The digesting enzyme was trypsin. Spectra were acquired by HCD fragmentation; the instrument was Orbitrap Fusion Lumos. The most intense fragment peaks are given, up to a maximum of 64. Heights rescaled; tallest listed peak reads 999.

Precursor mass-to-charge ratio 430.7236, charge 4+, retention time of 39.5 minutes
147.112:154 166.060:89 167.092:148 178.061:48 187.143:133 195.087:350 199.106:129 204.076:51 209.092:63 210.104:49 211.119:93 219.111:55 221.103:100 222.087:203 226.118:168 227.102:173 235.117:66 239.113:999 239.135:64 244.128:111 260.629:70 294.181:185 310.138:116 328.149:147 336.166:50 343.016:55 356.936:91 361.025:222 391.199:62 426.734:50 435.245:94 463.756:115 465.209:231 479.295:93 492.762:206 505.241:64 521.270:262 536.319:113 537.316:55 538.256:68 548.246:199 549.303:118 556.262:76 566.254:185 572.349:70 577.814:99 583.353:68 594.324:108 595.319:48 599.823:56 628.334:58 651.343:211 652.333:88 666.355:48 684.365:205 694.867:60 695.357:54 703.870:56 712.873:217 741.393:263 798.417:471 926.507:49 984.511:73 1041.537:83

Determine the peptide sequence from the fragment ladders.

Precursor: m/z 430.7236; charge: 4+; neutral mass: 1718.865 Da.

The y ions, taken from the C-terminus, build up from water plus a proton (19.018):
y1 147.112: +128.094 = K
y2 294.181: +147.069 = F
y? 536.319: +242.138 = a mass that would fit E + L/I, or K + N
y? 651.343: +115.024 = D
y? 798.417: +147.074 = F
y? 926.507: +128.090 = K
y? 1041.537: +115.030 = D
Remaining mass between the last y ion and MH+: 678.34 = residues left unassigned

b ions in order from the N-terminus, measured from a proton (1.007):
b2 239.113: +238.106 = a mass that would fit H + T
b3 336.166: +97.053 = P
b4 465.209: +129.043 = E
b5 566.254: +101.045 = T

Joining the ladders at b 566.254 and y 1041.537: 113.09 = L/I

That gives <gap 238.106>PETLDKFD<gap 242.138>FK; these steps do not settle the rest. Any L could be I.

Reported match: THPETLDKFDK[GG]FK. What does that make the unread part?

238.106 = TH (calculated 238.107)
242.138 = K[GG] (calculated 242.138)
Its calculated mass is 1718.863 Da, and the precursor gives 1718.865.

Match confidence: 0.98
Annotation: 147.112: y1, 294.181: y2, 536.319: y3, 651.343: y4, 798.417: y5, 926.507: y6, 463.756: y6^2, 1041.537: y7, 521.270: y7^2, 577.814: y8^2, 628.334: y9^2, 741.393: y11^2, 239.113: b2, 336.166: b3, 465.209: b4, 566.254: b5, 391.199: y5-17^2, 221.103: b2-18, 548.246: b5-18, 211.119: a2, 199.106: int PE-28, 209.092: int PE-18, 227.102: int PE, 235.117: int HP, 244.128: int DK, 310.138: int PET-18, 328.149: int PET, 505.241: int FDK[GG], 556.262: int PETLD